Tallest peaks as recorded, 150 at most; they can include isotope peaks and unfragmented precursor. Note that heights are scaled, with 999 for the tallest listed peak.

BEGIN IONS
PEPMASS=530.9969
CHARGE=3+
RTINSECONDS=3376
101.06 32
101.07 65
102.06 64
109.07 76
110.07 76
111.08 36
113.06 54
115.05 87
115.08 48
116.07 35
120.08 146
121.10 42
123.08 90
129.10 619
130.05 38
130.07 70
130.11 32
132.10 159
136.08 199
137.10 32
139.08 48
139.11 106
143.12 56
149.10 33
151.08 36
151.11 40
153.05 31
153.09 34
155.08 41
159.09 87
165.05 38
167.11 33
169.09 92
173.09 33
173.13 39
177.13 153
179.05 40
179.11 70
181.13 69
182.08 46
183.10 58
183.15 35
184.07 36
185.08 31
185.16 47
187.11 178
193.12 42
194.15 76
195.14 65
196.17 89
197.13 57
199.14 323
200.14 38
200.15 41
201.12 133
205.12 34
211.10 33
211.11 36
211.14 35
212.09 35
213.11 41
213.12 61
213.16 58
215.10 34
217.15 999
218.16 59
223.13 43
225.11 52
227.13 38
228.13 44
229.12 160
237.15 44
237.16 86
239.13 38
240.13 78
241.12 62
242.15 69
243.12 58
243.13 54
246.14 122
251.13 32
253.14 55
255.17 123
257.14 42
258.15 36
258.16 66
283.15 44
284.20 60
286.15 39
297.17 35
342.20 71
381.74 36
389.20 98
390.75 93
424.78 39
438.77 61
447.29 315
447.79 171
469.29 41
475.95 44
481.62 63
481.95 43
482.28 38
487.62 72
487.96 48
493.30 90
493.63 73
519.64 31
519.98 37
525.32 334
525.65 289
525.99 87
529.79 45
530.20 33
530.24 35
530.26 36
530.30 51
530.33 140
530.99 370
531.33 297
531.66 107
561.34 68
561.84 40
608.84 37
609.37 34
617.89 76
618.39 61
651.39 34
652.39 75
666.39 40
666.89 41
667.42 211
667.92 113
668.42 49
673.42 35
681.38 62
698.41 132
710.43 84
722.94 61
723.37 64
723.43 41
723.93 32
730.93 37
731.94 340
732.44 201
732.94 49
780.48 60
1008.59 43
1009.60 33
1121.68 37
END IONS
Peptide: KEVLLDIKRHLNL
Estimated confidence: confident
Calculated monoisotopic mass: 1589.9617 Da
Bond coverage: 10 of 12
Protein: Protein kinase C and casein kinase substrate in neurons protein 1 (Pacsin1, Q61644)
Protein positions: 243-255
Organism: Mus musculus
Ions assigned: 132.10 = y1, 246.14 = y2, 652.39 = y5, 780.48 = y6, 390.75 = y6 2+, 447.29 = y7 2+, 1008.59 = y8, 1121.68 = y9, 561.34 = y9 2+, 617.89 = y10 2+, 667.42 = y11 2+, 731.94 = y12 2+, 258.15 = b2, 698.41 = b6, 673.42 = b11 2+, 228.13 = y2-H2O, 229.12 = y2-NH3, 342.20 = y3-NH3, 438.77 = y7-NH3 2+, 609.37 = y10-NH3 2+, 722.94 = y12-H2O 2+, 240.13 = b2-H2O, 241.12 = b2-NH3, 681.38 = b6-NH3, 525.32 = parent-NH3 3+, 530.99 = parent 3+, 102.06 = E immonium, 110.07 = H immonium, 447.79 = y7 2+ isotope, 525.65 = parent-NH3 3+ isotope, 525.99 = parent-NH3 3+ 2nd isotope, 531.33 = parent 3+ isotope, 531.66 = parent 3+ 2nd isotope, 561.84 = y9 2+ isotope, 618.39 = y10 2+ isotope, 667.92 = y11 2+ isotope, 668.42 = y11 2+ 2nd isotope, 723.43 = y12-H2O 2+ isotope, 723.93 = y12-H2O 2+ 2nd isotope, 732.44 = y12 2+ isotope, 732.94 = y12 2+ 2nd isotope, 1009.60 = y8 isotope

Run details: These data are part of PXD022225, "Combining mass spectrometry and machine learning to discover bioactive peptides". Sample origin: Mus musculus. Protease digestion: not performed. Fragmentation method: HCD.